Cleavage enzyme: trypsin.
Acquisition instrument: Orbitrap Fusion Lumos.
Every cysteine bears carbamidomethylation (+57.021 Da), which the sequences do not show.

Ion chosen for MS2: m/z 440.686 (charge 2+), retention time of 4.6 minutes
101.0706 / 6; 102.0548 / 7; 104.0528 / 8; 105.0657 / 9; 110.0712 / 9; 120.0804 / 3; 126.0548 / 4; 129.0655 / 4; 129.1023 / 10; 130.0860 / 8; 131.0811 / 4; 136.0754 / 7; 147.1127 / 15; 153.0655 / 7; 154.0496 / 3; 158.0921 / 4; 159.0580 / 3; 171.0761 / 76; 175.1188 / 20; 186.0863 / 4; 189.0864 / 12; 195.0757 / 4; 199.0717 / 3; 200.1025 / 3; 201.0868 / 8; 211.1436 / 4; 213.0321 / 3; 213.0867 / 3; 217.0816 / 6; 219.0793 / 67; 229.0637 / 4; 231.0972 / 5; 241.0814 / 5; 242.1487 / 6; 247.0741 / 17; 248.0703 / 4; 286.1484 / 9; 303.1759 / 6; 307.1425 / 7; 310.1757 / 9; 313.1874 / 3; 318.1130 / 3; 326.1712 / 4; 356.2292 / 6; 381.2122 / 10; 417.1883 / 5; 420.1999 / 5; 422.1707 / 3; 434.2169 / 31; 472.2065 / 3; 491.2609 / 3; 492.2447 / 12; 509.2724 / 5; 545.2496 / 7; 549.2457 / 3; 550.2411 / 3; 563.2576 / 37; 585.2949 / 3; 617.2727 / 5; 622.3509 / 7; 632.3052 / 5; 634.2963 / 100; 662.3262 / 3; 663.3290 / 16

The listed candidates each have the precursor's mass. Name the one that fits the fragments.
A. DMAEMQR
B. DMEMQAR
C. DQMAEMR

Option A.

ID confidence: confident, 98%
Fragment annotation:
m/z 175.1188: y1
m/z 303.1759: y2
m/z 434.2169: y3
m/z 563.2576: y4
m/z 634.2963: y5
m/z 247.0741: b2
m/z 318.1130: b3
m/z 158.0921: y1-NH3
m/z 286.1484: y2-NH3
m/z 417.1883: y3-NH3
m/z 545.2496: y4-H2O
m/z 617.2727: y5-NH3
m/z 229.0637: b2-H2O
m/z 219.0793: a2
m/z 201.0868: internal AE
m/z 101.0706: Q immonium
m/z 102.0548: E immonium
m/z 104.0528: M immonium